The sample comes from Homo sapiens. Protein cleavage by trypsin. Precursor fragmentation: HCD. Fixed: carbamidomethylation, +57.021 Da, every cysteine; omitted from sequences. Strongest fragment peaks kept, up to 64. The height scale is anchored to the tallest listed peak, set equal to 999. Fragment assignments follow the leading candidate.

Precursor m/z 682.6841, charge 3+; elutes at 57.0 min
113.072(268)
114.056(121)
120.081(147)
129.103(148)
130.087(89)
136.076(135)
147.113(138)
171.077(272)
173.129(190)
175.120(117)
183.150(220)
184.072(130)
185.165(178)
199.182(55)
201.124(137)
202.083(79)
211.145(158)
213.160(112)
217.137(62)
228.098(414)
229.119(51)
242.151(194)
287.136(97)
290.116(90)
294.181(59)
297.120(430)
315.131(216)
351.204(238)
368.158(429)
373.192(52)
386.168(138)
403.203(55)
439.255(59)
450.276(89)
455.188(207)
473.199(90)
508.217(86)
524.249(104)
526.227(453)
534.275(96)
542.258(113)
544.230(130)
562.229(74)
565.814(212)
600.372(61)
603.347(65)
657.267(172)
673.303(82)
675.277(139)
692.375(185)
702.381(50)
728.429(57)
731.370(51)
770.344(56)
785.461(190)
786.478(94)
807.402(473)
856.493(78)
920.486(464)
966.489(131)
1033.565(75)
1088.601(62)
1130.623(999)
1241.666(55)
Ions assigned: 1130.623 = y10, 807.402 = y7, 920.486 = y8, 526.227 = b7-H2O, 297.120 = b4-H2O, 368.158 = b5-H2O, 228.098 = b3, 171.077 = b2, 351.204 = y3, 183.150 = int. PL-CO, 315.131 = b4, 565.814 = y10²⁺, 455.188 = b6-H2O, 242.151 = int. LQ, 692.375 = y6, 657.267 = b8-H2O, 211.145 = int. PL, 129.103 = y1-H2O, 120.081 = F immonium, 675.277 = b8, 386.168 = b5, 147.113 = y1, 201.124 = int. LD-CO, 184.072 = int. GGS-H2O, 114.056 = b1, 287.136 = a4, 473.199 = b6, 290.116 = int. SAM, 130.087 = y1-NH3, 450.276 = y4, 202.083 = int. GGS, 1033.565 = y9, 294.181 = y2, 439.255 = int. PLLD, 403.203 = int. SAML, 1241.666 = y11-NH3, 373.192 = int. MLQ, 229.119 = int. LD
Top candidate: (ac)-AGGSASAMLQPLLDNQVGFK [99%]
Modified residues: acetylation on the N-terminus
Explained intensity: 74%
Observed mass: 2045.030 Da